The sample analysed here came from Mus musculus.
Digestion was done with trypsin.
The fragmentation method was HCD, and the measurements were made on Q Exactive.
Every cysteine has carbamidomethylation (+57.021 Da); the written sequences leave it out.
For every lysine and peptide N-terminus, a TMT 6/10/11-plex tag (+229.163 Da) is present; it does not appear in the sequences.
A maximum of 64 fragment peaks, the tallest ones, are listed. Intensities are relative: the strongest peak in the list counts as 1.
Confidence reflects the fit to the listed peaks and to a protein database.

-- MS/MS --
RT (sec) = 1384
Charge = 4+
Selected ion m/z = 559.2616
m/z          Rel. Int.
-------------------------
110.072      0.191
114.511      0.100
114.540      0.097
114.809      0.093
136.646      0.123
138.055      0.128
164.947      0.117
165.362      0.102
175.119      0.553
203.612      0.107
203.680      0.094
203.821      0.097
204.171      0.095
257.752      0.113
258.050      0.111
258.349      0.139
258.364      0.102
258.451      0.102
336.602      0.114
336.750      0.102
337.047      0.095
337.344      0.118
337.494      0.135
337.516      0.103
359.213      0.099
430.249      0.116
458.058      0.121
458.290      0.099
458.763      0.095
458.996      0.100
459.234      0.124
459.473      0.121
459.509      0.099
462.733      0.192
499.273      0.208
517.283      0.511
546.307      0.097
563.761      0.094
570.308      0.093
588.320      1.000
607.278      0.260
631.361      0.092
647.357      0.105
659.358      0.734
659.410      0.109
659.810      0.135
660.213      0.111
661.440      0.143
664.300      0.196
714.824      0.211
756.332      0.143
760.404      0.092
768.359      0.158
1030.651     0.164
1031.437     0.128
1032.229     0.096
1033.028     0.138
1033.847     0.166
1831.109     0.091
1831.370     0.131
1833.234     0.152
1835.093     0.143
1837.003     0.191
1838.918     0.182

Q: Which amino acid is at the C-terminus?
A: Arginine, R.

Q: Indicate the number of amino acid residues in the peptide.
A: 18 amino acid residues.

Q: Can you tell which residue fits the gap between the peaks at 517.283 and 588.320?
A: Taking the difference yields 71.037, in agreement with alanine (A), residue mass 71.037.

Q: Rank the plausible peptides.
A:
- EASAAM[+15.9949]TNSSDRPCQAHR: near certain, 99%

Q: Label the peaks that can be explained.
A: 110.072 (immonium H), 175.119 (y1), 359.213 (b1), 430.249 (b2), 462.733 (y7(2+)), 499.273 (b3-H2O), 517.283 (b3), 563.761 (y9(2+)), 570.308 (b4-H2O), 588.320 (b4), 607.278 (y10(2+)), 631.361 (a5), 659.358 (b5), 664.300 (y11(2+)), 714.824 (y12(2+)), 768.359 (y6)

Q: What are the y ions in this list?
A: y1, y6, y7, y9, y10, y11 and y12.